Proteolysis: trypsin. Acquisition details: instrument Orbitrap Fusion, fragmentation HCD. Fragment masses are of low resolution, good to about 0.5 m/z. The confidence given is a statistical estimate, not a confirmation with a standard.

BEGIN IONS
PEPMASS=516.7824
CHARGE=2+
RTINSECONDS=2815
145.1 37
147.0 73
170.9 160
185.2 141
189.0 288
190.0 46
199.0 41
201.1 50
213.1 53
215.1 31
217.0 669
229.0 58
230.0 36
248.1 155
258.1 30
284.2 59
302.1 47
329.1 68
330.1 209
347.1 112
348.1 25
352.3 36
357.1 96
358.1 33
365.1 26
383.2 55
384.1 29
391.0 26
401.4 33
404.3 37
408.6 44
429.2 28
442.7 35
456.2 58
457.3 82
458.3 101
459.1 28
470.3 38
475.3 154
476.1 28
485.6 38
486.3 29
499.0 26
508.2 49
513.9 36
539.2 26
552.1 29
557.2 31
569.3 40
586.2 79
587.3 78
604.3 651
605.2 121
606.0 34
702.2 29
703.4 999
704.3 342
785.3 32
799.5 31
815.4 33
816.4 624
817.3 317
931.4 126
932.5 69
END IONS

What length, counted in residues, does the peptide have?
It contains 9 residues.

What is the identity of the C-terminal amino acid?
The residue is lysine (K).

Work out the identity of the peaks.
- y1 +K, 147.0
- y2 +T, 248.1
- y3 +V, 347.1
- y4 +Q, 475.3
- y5 +E, 604.3
- y6 +V, 703.4
- y7 +I, 816.4
- y8 +D, 931.4
- b2 +TD, 217.0
- b3 +I, 330.1
- b4 +V, 429.2
- b7 +EQV, 785.3
- y4-NH3, 458.3
- y5-H2O, 586.2
- b2-H2O, 199.0
- a2, 189.0
- a3, 302.1
- y4-H2O or y8-H2O²⁺, 457.3
- y4-NH3 isotope, 459.1
- y4 isotope, 476.1
- y5 isotope, 605.2
- y6 isotope, 704.3
- y7 isotope, 817.3
- y8 isotope, 932.5

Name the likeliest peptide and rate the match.
TDIVEQVTK (0.99)

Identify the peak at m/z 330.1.
At m/z 330.1 the ion is b3, which denotes the first 3 residues (TDI), charge 1+.